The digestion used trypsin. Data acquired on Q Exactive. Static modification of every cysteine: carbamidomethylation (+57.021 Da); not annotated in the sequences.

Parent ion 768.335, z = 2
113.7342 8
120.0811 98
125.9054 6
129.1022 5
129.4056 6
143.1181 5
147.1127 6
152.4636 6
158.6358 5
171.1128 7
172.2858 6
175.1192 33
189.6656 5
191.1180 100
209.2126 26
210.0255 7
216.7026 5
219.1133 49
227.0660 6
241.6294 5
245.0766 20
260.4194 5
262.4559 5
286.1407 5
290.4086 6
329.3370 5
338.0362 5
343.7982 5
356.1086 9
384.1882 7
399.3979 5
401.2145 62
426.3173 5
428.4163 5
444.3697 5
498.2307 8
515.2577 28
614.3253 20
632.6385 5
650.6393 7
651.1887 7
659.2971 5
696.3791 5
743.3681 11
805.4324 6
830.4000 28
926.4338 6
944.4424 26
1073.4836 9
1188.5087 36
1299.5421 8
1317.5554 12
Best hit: AFEDENSEVNPER
Estimated probability: 99%
Modified residues: none
Formula: C63H94N18O27
Matched intensity: 73%
Stretches of unproven order: A1-F2, P11-E12
Matched peaks: {"immonium F": 120.0811, "y1": 175.1192, "a2": 191.1180, "b2": 219.1133, "internal ED-H2O": 227.0660, "internal ED": 245.0766, "y3-NH3": 384.1882, "y3": 401.2145, "y4-NH3": 498.2307, "y4": 515.2577, "y5": 614.3253, "y6": 743.3681, "y7": 830.4000, "y8-H2O": 926.4338, "y8": 944.4424, "y9": 1073.4836, "y10": 1188.5087, "y11-H2O": 1299.5421, "y11": 1317.5554}